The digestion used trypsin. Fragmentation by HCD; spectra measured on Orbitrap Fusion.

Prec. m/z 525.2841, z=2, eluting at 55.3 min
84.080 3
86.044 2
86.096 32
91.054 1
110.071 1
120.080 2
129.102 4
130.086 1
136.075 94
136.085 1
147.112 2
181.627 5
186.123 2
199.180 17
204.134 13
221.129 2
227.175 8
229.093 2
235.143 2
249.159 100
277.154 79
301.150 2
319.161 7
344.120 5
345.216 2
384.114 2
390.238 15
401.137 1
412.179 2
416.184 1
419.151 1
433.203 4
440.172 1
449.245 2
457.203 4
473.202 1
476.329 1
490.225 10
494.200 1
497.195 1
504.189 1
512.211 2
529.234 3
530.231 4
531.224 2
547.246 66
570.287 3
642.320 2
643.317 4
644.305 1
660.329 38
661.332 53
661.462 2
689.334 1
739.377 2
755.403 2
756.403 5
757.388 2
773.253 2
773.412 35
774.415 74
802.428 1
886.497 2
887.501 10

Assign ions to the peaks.
immonium K-NH3 at 84.080 | immonium L/I at 86.096 | y1-H2O at 129.102 | y1-NH3 at 130.086 | immonium Y at 136.075 | y1 at 147.112 | y2-H2O at 186.123 | internal LL-CO at 199.180 | y2 at 204.134 | internal LL at 227.175 | internal GGN at 229.093 | a2 at 249.159 | b2 at 277.154 | y3-H2O at 301.150 | y3 at 319.161 | internal GGND at 344.120 | b3 at 390.238 | y4 at 433.203 | y5-NH3 at 473.202 | y5 at 490.225 | y6-H2O at 529.234 | y6 at 547.246 | y7-H2O at 642.320 | y7 at 660.329 | y8-H2O at 755.403 | y8 at 773.412 | y9 at 886.497

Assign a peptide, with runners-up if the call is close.
YLLLGGNDGK
Certainty: very strong, 99%
Close rivals: none found

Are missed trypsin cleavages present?
The peptide contains none.

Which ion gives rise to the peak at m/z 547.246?
m/z 547.246 = y6; the last 6 residues (GGNDGK), charge 1+.